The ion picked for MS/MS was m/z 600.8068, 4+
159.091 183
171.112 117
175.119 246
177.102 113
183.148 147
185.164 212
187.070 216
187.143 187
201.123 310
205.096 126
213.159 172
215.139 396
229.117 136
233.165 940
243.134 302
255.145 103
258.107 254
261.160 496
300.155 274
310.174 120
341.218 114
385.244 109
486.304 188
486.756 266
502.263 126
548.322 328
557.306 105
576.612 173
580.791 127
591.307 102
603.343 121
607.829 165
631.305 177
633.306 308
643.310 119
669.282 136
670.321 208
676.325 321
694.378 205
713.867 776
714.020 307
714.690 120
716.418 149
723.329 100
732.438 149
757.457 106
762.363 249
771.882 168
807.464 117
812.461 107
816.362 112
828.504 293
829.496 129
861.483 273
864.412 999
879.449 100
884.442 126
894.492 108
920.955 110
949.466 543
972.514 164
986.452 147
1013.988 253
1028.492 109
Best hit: LFLEGIGEDPDREGLKETPER
Confidence: high
PTMs: none
Theoretical neutral mass: 2399.1969 Da
Precursor mass error: +0.5 ppm
Bonds covered: 10 of 20
Source protein: GTP cyclohydrolase 1 (folE, O66603)
Residues: 14-34
Taxon: Aquifex aeolicus
Order not fixed by the main ion series: L1-F2, G7-D9, P10-D11, R12-K16, T18-E20
Labelled peaks:
m/z 171.112: internal-GI
m/z 175.119: y_1
m/z 187.070: internal-EG
m/z 215.139: internal-LE-CO
m/z 233.165: a_2
m/z 243.134: internal-LE
m/z 261.160: b_2
m/z 300.155: internal-LEG
m/z 502.263: y_4
m/z 576.612: y_15^3
m/z 607.829: y_10^2
m/z 631.305: y_5
m/z 676.325: y_18^3
m/z 713.867: y_12^2
m/z 714.020: y_19^3
m/z 864.412: y_15^2
m/z 920.955: y_16^2
m/z 949.466: y_17^2
m/z 1013.988: y_18^2

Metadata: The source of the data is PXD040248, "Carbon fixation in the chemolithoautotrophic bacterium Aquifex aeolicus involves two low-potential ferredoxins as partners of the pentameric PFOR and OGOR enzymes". Sample source (organism): Aquifex aeolicus. Sample details: strain: VF5; material: cells; medium: SME mineral medium with thiosulfate under H2/CO2; time: late exponential phase; extract: total protein extract (5% SDS), S-Trap digestion. Cleavage enzyme: trypsin. MS2 spectra: HCD, acquired on Q Exactive.